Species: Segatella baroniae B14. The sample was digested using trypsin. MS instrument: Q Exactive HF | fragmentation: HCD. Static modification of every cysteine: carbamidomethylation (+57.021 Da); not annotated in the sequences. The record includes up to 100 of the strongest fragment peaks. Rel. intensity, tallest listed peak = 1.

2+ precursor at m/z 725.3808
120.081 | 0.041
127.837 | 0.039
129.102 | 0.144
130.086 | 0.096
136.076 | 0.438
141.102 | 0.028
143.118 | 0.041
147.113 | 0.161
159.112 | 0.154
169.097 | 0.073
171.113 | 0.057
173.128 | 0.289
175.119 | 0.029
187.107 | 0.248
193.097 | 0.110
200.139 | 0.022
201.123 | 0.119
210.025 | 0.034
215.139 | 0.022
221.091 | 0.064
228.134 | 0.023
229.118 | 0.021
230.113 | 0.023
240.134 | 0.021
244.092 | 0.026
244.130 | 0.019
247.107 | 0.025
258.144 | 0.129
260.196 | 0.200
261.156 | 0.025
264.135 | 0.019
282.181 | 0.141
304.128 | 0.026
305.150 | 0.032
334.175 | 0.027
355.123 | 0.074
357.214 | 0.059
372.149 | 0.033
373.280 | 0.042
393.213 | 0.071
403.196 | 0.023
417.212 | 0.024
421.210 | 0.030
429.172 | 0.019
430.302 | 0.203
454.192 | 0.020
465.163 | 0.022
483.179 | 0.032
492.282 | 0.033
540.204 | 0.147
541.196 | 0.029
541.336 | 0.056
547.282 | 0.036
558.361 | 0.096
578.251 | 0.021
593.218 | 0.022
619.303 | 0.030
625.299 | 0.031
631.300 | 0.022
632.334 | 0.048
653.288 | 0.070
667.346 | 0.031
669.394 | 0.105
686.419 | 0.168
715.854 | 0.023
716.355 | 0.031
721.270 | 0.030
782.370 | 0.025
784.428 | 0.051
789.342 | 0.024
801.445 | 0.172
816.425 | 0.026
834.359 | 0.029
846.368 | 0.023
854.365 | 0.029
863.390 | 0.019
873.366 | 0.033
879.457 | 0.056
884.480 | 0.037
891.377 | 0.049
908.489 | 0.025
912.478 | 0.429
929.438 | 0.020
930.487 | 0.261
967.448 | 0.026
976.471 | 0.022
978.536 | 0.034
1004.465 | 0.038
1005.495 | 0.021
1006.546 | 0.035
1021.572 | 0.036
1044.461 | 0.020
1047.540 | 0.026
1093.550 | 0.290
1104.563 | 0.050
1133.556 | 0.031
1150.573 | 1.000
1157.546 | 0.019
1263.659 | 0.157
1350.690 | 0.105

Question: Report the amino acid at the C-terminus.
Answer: K, that is, lysine.

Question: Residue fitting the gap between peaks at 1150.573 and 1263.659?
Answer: Gap of 113.086 observed, consistent with residue mass 113.084 for leucine or isoleucine (L/I).

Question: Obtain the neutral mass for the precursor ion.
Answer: Mass (neutral) 1448.747 Da, computed as (m/z − 1.00728) × 2.

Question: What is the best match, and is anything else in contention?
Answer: VSLGYT[Formyl]DQQGILK (0.90)

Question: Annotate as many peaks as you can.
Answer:
129.10 y1-H2O
130.09 y1-NH3
136.08 Y immonium
143.12 int LG-CO
147.11 y1
159.11 a2
169.10 b2-H2O
171.11 int LG
173.13 int SL-CO
187.11 b2
193.10 int GY-CO
201.12 int SL
221.09 int GY
240.13 int SLG-H2O
244.09 int DQ
258.14 int SLG
260.20 y2
282.18 b3-H2O
334.18 int LGY
357.21 b4
372.15 int DQQ
373.28 y3
421.21 int SLGY
429.17 int DQQG
430.30 y4
465.16 int GYT[Formyl]D
541.34 y5-NH3
547.28 y9^2+
558.36 y5
632.33 y11^2+
669.39 y6-NH3
686.42 y6
801.45 y7
912.48 y8-H2O
930.49 y8
1093.55 y9
1133.56 y10-NH3
1150.57 y10
1263.66 y11
1350.69 y12

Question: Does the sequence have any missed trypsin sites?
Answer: None were missed.

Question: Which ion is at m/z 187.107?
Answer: Peak at m/z 187.107, assigned b2: the first 2 residues (VS), charge 1+.